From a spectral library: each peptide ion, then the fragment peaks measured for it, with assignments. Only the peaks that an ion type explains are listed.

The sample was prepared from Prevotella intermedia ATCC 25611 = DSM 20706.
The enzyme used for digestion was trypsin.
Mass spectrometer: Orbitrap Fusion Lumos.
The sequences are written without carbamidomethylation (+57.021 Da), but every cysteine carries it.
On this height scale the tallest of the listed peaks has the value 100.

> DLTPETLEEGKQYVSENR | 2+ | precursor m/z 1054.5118
[136.076,13] [immonium Y], [175.119,35] [y1], [199.108,14] [int TP], [201.123,64] [a2], [227.103,28] [int PE], [229.118,57] [b2]
[289.161,20] [y2], [310.140,19] [int TPE-H2O], [328.151,33] [int TPE], [330.165,18] [b3], [505.238,32] [y4], [604.306,18] [y5]
[699.321,13] [int PETLEE], [767.372,25] [y6], [776.881,13] [y13++], [881.418,13] [b8-H2O], [889.933,100] [y15++], [895.425,25] [y7]
[1080.542,58] [y9], [1192.555,22] [y10-NH3], [1209.589,62] [y10], [1338.629,77] [y11], [1451.708,42] [y12], [1552.761,24] [y13]
[1553.764,26] [y13 isotope], [1761.833,14] [y15-NH3], [1778.854,51] [y15]
Confidence in the match: 99%

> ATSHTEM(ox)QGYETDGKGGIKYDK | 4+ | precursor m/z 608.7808
[129.102,100] [y1-H2O], [130.086,26] [y1-NH3], [136.075,80] [immonium Y], [145.097,20] [a2], [147.112,50] [y1], [173.092,21] [b2]
[186.087,29] [int QG], [262.140,35] [y2], [483.275,51] [y9++], [540.787,43] [y10++], [541.290,47] [y10++ isotope], [553.298,33] [y4]
[591.312,76] [y11++], [646.828,54] [y12-H2O++], [655.834,45] [y12++], [756.876,25] [y14-H2O++], [765.875,53] [y14++], [766.376,58] [y14++ isotope]
[780.427,53] [y7], [821.385,24] [y15-NH3++]
Confidence in the match: 99%

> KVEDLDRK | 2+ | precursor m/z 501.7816
[84.080,45] [immonium K-NH3], [86.096,17] [immonium L/I], [101.107,7] [a1], [129.102,100] [y1-H2O], [130.086,13] [y1-NH3], [147.112,15] [y1]
[303.214,9] [y2], [437.735,4] [y7++], [493.266,9] [precursor-NH3++], [531.325,6] [y4], [646.351,4] [y5], [757.390,6] [y6-H2O]
[775.393,19] [y6], [874.462,20] [y7]
Confidence in the match: 99%